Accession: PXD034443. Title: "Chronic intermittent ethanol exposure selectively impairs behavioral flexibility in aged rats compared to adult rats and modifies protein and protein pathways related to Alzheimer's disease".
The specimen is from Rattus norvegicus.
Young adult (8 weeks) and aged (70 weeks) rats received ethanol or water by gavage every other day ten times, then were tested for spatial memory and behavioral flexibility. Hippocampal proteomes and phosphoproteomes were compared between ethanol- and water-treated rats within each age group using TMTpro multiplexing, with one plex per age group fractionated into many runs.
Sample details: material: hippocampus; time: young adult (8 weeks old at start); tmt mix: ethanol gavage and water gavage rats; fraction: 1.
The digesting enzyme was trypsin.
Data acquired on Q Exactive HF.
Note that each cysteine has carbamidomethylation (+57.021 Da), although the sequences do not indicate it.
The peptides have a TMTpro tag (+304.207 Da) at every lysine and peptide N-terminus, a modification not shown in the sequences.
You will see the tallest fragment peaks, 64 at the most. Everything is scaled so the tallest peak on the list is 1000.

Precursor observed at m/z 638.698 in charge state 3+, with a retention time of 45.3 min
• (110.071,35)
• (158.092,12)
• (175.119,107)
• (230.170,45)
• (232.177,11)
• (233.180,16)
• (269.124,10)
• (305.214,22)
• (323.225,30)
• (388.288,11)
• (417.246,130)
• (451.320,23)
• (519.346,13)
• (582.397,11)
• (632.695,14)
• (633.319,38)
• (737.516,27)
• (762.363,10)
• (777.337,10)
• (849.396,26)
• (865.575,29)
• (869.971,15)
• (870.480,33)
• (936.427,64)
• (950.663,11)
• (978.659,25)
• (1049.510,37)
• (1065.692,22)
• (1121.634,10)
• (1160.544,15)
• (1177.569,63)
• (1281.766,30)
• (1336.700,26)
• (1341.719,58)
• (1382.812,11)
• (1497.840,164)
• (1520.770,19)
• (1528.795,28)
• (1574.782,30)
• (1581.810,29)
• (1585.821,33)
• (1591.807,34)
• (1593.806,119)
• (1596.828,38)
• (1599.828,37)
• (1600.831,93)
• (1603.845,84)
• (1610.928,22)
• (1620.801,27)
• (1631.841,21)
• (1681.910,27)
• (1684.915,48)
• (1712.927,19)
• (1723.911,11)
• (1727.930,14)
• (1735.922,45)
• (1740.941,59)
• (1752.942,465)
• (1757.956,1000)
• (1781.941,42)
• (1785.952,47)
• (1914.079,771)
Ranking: {"KQLSSETDLER": "99%"}
Modifications: only the fixed ones
Molecular formula: C69[13C]14H142N18[15N]4O28
Monoisotopic mass: 1913.0715 Da
Intensity explained: 38%
Bonds covered: 10 of 10
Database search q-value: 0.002
Protein match: Wolframin ER transmembrane glycoprotein (Wfs1, E9PT53)
Position in protein: 218-228
Stretches of unproven order: none
Annotation: 158.092 y(1)-17; 175.119 y(1); 305.214 whole tag; 417.246 y(3); 632.695 prec-18^3; 633.319 y(5); 737.516 b(1); 762.363 y(6); 849.396 y(7); 865.575 b(2); 870.480 b(10)^2; 936.427 y(8); 950.663 a(3); 978.659 b(3); 1049.510 y(9); 1065.692 b(4); 1160.544 y(10)-17; 1177.569 y(10); 1281.766 b(6); 1382.812 b(7); 1497.840 b(8); 1610.928 b(9); 1914.079 prec